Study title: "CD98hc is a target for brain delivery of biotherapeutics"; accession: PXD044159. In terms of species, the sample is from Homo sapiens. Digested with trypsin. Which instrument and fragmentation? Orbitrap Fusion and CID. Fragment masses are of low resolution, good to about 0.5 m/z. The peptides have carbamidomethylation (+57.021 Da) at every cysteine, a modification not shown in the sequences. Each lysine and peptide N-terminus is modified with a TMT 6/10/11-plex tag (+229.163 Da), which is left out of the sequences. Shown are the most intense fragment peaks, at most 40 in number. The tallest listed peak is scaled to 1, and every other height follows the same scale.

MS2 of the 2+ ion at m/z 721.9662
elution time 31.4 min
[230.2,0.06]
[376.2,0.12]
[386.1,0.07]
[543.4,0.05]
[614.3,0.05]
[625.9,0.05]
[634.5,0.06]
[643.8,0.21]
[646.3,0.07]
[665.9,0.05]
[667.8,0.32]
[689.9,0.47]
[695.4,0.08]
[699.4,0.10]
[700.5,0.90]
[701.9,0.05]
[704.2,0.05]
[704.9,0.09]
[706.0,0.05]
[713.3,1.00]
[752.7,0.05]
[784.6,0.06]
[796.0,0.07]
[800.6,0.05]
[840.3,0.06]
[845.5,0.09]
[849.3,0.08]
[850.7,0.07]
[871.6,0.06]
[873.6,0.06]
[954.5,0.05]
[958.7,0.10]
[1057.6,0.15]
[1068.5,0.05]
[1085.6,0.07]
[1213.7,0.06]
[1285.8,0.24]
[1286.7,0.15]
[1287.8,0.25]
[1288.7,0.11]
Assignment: RVIQNNLK (confidence 0.99)
Mods: only the fixed ones
Calculated mass: 1441.9135 Da
Explained intensity: 30%
Species: Homo sapiens
Measured neutral mass: 1441.918 Da
Stretches of unproven order: Q4-N5
Matched peaks: y1 (376.2) | b1 (386.1) | y4-H2O (699.4) | precursor-H2O²⁺ (713.3) | b5 (840.3) | y5 (845.5) | b6 (954.5) | y6 (958.7) | y7 (1057.6)